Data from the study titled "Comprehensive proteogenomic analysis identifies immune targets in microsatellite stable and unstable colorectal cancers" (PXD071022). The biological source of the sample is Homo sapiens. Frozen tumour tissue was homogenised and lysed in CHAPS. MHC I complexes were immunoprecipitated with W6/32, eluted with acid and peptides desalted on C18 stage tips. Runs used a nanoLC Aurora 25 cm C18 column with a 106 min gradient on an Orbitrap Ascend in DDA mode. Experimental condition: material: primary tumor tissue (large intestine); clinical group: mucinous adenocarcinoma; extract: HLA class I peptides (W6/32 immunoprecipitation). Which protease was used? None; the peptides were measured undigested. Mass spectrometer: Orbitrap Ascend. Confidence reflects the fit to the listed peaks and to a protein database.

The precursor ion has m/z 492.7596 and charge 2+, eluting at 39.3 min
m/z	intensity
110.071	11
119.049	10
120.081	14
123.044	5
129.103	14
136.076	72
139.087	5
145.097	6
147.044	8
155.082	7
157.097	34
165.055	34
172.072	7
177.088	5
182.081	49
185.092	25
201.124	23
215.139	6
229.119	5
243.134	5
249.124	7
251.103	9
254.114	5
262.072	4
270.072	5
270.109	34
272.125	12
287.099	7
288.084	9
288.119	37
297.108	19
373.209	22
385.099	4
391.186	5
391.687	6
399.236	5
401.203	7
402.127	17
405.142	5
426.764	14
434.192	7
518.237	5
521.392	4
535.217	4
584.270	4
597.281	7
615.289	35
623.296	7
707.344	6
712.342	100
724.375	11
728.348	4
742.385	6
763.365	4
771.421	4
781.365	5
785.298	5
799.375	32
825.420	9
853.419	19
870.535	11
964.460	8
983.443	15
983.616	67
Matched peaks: 853.419 b8, 724.375 b7, 825.420 a8, 742.385 y7, 707.344 b7-NH3, 215.139 a2, 243.134 b2, 399.236 b3
Rank 1: LERPGGNEI, good
Theoretical neutral mass: 983.5036 Da | Mass error: +1.1 ppm | Bond coverage: 4 of 8 | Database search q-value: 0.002 | Protein match: Fibrinogen alpha chain (FGA, P02671) | Residues: 261-269 | Organism: Homo sapiens | Observed mass: 983.505 Da | Order not shown by the fragments: L1-E2, P4-N7
Likely co-fragmented peptide: SPSPPFGHSA (2+, m/z 492.23): 177.088 y2, 185.092 b2, 272.125 b3, 518.237 y5, 615.289 y6, 712.342 y7, 799.375 y8